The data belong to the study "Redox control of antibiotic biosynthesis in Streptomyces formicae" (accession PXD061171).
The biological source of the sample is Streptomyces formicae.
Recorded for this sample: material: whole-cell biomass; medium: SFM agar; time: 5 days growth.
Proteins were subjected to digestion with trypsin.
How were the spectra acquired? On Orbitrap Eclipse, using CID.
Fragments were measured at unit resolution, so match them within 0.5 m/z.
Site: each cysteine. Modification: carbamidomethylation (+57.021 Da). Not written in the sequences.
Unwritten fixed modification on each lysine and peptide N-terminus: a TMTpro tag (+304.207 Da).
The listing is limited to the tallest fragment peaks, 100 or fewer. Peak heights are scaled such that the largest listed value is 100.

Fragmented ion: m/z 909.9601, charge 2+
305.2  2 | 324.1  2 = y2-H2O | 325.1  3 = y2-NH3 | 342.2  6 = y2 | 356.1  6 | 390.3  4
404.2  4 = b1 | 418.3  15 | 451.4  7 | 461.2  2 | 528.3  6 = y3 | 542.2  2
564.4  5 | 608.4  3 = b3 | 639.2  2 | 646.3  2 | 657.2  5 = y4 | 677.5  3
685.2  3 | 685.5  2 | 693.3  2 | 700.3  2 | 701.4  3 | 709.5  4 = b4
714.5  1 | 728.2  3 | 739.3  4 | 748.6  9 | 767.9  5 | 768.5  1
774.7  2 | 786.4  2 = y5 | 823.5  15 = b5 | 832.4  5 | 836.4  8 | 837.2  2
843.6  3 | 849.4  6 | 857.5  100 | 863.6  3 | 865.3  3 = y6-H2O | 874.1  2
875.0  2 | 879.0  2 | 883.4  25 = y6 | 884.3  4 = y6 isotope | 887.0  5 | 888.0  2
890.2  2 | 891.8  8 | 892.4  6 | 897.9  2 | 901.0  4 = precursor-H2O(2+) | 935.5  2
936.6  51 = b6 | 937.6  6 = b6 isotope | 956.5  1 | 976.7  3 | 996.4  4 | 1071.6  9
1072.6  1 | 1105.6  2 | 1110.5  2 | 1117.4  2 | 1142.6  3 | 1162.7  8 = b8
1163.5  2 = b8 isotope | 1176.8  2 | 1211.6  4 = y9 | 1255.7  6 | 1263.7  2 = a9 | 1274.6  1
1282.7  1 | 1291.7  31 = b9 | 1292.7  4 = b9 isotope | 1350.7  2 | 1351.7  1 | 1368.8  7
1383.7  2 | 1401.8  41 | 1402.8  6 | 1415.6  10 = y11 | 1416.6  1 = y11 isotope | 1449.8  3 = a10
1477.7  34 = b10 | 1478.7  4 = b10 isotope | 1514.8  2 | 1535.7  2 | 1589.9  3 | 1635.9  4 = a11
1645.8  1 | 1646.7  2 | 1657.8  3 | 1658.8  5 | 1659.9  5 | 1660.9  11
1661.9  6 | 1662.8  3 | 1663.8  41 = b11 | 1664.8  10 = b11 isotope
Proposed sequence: VGFTNLPEEWWH [confident]
Modifications: only the fixed ones
Chemical formula: C81[13C]7H120N18[15N]2O22
Calculated mass: 1817.9062 Da
Precursor mass error: -0.3 ppm
Explained intensity: 44%
Bonds covered: 10 of 11
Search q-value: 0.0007
Taxon: Streptomyces formicae
Observed mass: 1817.906 Da
Cleavage: one end was not made by the enzyme